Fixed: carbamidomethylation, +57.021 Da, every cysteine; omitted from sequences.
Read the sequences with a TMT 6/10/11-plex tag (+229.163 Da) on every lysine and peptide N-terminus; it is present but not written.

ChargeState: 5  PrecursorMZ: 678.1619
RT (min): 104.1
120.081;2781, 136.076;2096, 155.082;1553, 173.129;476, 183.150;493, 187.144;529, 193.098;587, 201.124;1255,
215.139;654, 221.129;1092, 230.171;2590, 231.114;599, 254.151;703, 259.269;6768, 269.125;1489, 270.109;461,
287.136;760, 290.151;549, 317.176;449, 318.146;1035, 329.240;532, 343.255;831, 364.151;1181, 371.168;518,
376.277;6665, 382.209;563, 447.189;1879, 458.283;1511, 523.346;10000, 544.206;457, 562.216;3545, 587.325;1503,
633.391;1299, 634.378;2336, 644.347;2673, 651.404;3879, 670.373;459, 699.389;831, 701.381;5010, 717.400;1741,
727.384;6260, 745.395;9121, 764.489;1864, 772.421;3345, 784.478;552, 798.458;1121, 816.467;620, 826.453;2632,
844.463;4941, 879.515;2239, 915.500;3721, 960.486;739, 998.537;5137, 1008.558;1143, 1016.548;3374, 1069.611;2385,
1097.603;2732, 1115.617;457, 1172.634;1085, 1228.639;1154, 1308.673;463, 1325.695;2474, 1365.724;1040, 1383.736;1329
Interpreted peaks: 376.277 [y1 +K], 523.346 [y2 +F], 651.404 [y3 +Q], 764.489 [y4 +L], 879.515 [y5 +D], 1008.558 [y6 +E], 1228.639 [y8 +GY], 1325.695 [y9 +P], 329.240 [b1 +V], 458.283 [b2 +E], 587.325 [b3 +E], 644.347 [b4 +G], 745.395 [b5 +T], 844.463 [b6 +V], 915.500 [b7 +A], 1016.548 [b8 +T], 1115.617 [b9 +V], 1172.634 [b10 +G], 633.391 [y3-H2O], 634.378 [y3-NH3], 1308.673 [y9-NH3], 727.384 [b5-H2O], 826.453 [b6-H2O], 998.537 [b8-H2O], 1097.603 [b9-H2O], 1383.736 [b12-H2O], 717.400 [a5], 816.467 [a6], 155.082 [internal PG], 173.129 [internal TV-CO], 187.144 [internal TI-CO], 201.124 [internal TV], 215.139 [internal TI], 269.125 [internal GQT-H2O], 287.136 [internal GQT], 318.146 [internal PGY], 364.151 [internal TFD], 447.189 [internal PGYE], 562.216 [internal PGYED], 120.081 [immonium F], 136.076 [immonium Y], 230.171 [tag ion]
Hits:
#1 VEEGTVATVGQTIITFDAPGYEDLQFK, near certain
Modifications: only the fixed ones
Theoretical neutral mass: 3385.7699 Da
Intensity explained: 78%
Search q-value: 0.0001
Protein match: Dihydrolipoyllysine-residue acetyltransferase component of pyruvate dehydrogenase complex (pdhC, P21883)
Position in protein: 61-87
Taxon: Bacillus subtilis
Observed mass: 3385.773 Da
Order not shown by the fragments: Q11-A18, G20-Y21

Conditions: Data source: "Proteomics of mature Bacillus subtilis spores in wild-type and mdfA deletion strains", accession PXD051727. Sample origin: Bacillus subtilis PY79. The sample: strain: PY79; material: mature spores; extract: high pH reversed-phase peptide fraction; fraction: 4. The sample was digested using trypsin. The data come from Orbitrap Fusion.